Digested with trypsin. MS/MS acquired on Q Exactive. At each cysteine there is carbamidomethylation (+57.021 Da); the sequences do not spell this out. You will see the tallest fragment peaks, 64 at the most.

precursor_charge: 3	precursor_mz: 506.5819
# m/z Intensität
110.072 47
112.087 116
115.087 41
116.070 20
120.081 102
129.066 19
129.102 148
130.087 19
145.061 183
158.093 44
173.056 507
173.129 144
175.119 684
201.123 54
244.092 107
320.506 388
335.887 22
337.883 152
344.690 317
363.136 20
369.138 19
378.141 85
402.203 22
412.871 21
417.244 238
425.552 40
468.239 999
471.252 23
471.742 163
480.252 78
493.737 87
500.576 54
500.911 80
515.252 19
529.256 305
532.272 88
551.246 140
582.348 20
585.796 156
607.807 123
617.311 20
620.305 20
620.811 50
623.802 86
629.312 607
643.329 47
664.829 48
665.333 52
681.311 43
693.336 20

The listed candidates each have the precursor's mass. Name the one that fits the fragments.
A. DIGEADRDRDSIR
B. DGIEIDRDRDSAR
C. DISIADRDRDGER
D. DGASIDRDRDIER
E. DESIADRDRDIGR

The answer is D. Tally of matched b and y ions: 1 for A, 2 for B, 1 for C, 10 for D and 1 for E.

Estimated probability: 99%
Assigned peaks: y12 3+ 468.239, y1 175.119, y10-NH3 2+ 629.312, b2 173.056, y5 2+ 344.690, y8-NH3 2+ 529.256, y3 417.244, a2 145.061, y7-NH3 2+ 471.742, y9-NH3 2+ 585.796, internal SI-CO 173.129, b10 2+ 551.246, immonium R-NH3 112.087, b3 244.092, y4 532.272, b9 2+ 493.737, parent-NH3 3+ 500.911, y7 2+ 480.252, internal SI 201.123, parent-H2O 3+ 500.576, y11-NH3 2+ isotope 665.333, y11-NH3 2+ 664.829, y1-NH3 158.093, y10 3+ 425.552, y7-H2O 2+ 471.252, y6 2+ 402.203, y12-NH3 2+ 693.336, y4-NH3 515.252, internal GA 129.066